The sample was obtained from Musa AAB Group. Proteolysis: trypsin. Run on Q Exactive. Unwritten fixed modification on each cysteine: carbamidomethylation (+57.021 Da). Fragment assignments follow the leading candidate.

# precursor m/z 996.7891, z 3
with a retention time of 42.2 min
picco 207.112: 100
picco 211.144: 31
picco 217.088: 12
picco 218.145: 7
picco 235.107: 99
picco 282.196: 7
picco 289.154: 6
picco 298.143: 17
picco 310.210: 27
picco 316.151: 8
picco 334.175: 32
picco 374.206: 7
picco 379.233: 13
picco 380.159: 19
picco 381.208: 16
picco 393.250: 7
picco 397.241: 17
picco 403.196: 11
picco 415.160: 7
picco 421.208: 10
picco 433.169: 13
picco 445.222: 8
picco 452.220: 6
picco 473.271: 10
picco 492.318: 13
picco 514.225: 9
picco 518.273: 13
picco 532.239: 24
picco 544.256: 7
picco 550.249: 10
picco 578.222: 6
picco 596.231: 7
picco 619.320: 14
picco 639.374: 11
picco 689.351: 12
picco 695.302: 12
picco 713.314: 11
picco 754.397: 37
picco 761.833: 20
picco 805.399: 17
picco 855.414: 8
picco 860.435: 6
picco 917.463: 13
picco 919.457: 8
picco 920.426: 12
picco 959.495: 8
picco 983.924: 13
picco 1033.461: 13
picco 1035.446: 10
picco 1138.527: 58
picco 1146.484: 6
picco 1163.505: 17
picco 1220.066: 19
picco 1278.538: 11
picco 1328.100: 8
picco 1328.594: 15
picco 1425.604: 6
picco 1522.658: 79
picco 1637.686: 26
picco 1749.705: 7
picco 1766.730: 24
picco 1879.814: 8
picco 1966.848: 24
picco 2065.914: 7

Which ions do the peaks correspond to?
518.273  y4
619.320  y5 +T
805.399  y6 +W
920.426  y7 +D
1035.446  y8 +D
1163.505  y9 +Q
1278.538  y10 +D
1425.604  y11 +F
1522.658  y12 +P
761.833  y12^2+
1637.686  y13 +D
1766.730  y14 +E
1879.814  y15 +I
1966.848  y16 +S
983.924  y16^2+
2065.914  y17 +V
1033.461  y17^2+
1138.527  y19^2+ +PI
1220.066  y20^2+ +Y
1328.100  y22^2+ +SE
235.107  b2 +SF
334.175  b3 +V
421.208  b4 +S
550.249  b5 +E
713.314  b6 +Y
1146.484  y9-NH3
1749.705  y14-NH3
532.239  b5-H2O
695.302  b6-H2O
207.112  a2
211.144  internal-PI
310.210  internal-PIV
316.151  internal-VSE
374.206  internal-YPI
639.374  internal-PIVSIE
1328.594  y22^2+ isotope

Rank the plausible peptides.
SFVSEYPIVSIEDPFDQDDWTHYAK (99%)

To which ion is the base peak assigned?
The annotation at m/z 207.112 is a2, which stands for the first 2 residues (SF), charge 1+, minus CO.

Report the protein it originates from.
phosphopyruvate hydratase (GSMUA_287430.1, A0A8D7FLN9, Musa acuminata), residues 290 to 314; it is shared, with other genes numbering 5.

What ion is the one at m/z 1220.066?
You are looking at y20^2+ at m/z 1220.066, which corresponds to the last 20 residues (YPIVSIEDPFDQDDWTHYAK), charge 2+.